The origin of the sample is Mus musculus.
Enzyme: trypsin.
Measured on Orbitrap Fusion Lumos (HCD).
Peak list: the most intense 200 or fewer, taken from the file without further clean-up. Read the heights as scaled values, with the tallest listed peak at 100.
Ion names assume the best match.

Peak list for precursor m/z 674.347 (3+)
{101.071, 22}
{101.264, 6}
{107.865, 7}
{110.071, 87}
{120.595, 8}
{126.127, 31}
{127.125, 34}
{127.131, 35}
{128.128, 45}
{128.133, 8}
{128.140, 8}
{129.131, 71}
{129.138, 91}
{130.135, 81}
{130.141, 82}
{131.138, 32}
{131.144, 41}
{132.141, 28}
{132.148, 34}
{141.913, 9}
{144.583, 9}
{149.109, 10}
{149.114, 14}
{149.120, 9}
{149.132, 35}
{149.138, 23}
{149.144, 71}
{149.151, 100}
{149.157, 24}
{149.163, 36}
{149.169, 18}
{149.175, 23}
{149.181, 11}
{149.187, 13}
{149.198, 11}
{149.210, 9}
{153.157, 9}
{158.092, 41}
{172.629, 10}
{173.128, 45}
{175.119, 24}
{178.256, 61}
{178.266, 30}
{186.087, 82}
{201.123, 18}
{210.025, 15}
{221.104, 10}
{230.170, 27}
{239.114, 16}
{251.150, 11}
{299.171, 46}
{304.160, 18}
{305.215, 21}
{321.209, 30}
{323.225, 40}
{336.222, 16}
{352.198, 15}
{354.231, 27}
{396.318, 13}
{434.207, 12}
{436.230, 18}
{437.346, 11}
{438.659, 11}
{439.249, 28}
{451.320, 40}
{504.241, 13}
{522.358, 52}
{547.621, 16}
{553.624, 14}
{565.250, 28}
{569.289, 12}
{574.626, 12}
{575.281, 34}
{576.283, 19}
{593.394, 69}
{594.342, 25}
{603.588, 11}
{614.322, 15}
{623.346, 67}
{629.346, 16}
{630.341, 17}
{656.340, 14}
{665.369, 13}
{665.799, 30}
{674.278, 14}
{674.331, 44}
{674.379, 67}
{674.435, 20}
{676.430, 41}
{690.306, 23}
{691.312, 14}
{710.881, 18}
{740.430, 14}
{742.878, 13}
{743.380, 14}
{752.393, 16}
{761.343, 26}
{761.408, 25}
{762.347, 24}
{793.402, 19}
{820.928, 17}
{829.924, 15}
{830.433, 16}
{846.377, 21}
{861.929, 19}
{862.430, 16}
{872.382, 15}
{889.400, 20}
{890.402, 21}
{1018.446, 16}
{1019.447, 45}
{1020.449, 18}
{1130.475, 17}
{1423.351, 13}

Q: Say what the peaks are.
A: 451.32 y1, 522.36 y2, 593.39 y3, 740.43 y4, 439.25 y5 2+, 742.88 y11 2+, 793.40 y12 2+, 861.93 y13 2+, 186.09 b2, 299.17 b3, 436.23 b4, 676.43 y4-CH4SO, 710.88 y11-CH4SO 2+, 761.41 y12-CH4SO 2+, 158.09 a2, 352.20 internal IHT, 101.07 imm. Q, 110.07 imm. H, 305.22 tag ion, 126.13 reporter ion, 127.13 reporter ion, 127.13 reporter ion, 128.13 reporter ion, 128.13 reporter ion, 128.14 reporter ion, 129.13 reporter ion, 129.14 reporter ion, 130.14 reporter ion, 130.14 reporter ion, 131.14 reporter ion, 131.14 reporter ion, 132.14 reporter ion, 132.15 reporter ion, 743.38 y11 2+ 13C, 862.43 y13 2+ 13C

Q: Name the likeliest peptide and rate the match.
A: NAIHTYTQAGSHM[Oxidation]AAK[TMTpro]
Confidence: 0.99